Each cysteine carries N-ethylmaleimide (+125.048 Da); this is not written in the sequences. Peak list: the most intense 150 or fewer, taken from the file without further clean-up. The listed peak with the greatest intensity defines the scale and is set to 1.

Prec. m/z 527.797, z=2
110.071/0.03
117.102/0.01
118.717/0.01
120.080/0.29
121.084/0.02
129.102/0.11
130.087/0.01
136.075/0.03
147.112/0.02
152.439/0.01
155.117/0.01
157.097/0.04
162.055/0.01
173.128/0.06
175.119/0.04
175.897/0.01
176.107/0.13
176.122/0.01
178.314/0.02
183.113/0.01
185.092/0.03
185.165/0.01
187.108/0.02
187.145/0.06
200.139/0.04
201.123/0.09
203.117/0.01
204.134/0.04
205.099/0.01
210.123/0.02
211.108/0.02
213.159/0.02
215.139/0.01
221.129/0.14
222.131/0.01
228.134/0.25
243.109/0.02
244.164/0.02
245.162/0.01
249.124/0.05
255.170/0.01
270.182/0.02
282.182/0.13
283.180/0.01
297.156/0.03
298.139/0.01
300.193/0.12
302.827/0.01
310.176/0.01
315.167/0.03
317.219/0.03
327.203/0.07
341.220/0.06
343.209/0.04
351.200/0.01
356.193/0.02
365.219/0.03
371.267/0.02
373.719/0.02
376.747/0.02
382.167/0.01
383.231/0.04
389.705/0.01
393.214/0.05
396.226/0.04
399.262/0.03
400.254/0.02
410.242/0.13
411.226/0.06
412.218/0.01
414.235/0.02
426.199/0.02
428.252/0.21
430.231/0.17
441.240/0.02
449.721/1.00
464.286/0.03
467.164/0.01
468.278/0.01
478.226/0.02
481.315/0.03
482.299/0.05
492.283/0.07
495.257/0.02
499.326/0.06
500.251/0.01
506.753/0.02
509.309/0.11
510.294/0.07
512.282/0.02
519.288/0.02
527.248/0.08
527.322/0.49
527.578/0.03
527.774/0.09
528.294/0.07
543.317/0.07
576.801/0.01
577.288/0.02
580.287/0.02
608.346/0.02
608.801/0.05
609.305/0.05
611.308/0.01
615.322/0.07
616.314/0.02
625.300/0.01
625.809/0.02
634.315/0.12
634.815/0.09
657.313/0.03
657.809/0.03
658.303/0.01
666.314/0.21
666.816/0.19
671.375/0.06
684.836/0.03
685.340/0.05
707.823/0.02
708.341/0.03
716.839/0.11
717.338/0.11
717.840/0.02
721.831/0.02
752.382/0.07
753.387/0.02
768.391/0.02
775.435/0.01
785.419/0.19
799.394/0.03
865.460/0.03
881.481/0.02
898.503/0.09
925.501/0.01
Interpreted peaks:
ion	m/z
y1+	147.112
y2+	204.134
y4+	430.231
y5+	543.317
y6+	671.375
y7+	785.419
y7++	393.214
y8+	898.503
b2+	157.097
b3+	270.182
b5+	512.282
y1-NH3+	130.087
y2-NH3+	187.108
y3-H2O+	315.167
y4-H2O+	412.218
y7-NH3+	768.391
y8-NH3+	881.481
y8-NH3++	441.240
b5-NH3+	495.257
b6-NH3+	608.346
a2+	129.102
precursor-NH3++	519.288
First choice: GVINQLPEGK 99%
Mods: none | Elemental formula: C46H79N13O15 | Intensity explained: 14% | Bonds covered: 7 of 9 | Precursor neutral mass: 1053.579 Da

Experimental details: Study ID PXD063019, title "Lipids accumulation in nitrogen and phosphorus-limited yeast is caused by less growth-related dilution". Organisms in this study: Yarrowia lipolytica and Rhodotorula toruloides. Sample conditions: strain: IFO0880; material: cells; method: label-free data-dependent acquisition, Orbitrap Fusion Lumos. The enzyme used for digestion was trypsin. Fragmented using HCD.